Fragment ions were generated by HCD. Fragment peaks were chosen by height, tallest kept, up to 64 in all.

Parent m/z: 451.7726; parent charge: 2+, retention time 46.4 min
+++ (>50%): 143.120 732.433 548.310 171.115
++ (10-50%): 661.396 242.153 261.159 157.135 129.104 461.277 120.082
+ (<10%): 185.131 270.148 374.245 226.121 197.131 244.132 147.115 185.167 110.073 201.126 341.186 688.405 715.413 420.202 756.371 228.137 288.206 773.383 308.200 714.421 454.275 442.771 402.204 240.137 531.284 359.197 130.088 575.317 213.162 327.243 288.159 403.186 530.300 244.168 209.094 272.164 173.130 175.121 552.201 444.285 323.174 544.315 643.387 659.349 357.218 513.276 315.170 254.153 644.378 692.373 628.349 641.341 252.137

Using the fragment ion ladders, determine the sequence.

The precursor sits at m/z 451.7726 with charge 2+, so the neutral mass is 901.531 Da.

The y ions, taken from the C-terminus, build up from water plus a proton (19.018):
y1 147.115: +128.097 = K
y2 261.159: +114.044 = N
y3 374.245: +113.086 = L/I
y4 461.277: +87.032 = S
y5 548.310: +87.033 = S
y6 661.396: +113.086 = L/I
y7 732.433: +71.037 = A
Between the last y ion and the whole peptide (MH+): 170.10 = a gap that may be A + V, or G + L/I (this step gives no order)

The b-ion series, read from the N-terminus, with a start of 1.007 (one proton):
b2 171.115: +170.108 = a gap that may be A + V, or G + L/I (this step gives no order)
b3 242.153: +71.038 = A

That gives [170.108 Da]ALSSLNK; these steps do not settle the rest. Mass does not tell L from I, so L stands for either.

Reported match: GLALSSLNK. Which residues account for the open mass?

Gap 170.108 -> GL (170.106)
The peptide's calculated mass is 901.523 Da.

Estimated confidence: very strong, 99%
Ions assigned: a2 at 143.120, y7 at 732.433, y5 at 548.310, b2 at 171.115, y6 at 661.396, b3 at 242.153, y2 at 261.159, int LA-CO at 157.135, y1-H2O at 129.104, y4 at 461.277, int LA at 185.131, int LSS-H2O at 270.148, y3 at 374.245, y2-NH3 at 244.132, y1 at 147.115, int LS at 201.126, y7-NH3 at 715.413, int LN at 228.137, y7-H2O at 714.421, parent-H2O++ at 442.771, int SSLN at 402.204, y5-NH3 at 531.284, int ALSS at 359.197, y1-NH3 at 130.088, int LSS at 288.159, y5-H2O at 530.300, int ALS at 272.164, int LS-CO at 173.130, y6-H2O at 643.387, y3-NH3 at 357.218, int SLN at 315.170, int ALS-H2O at 254.153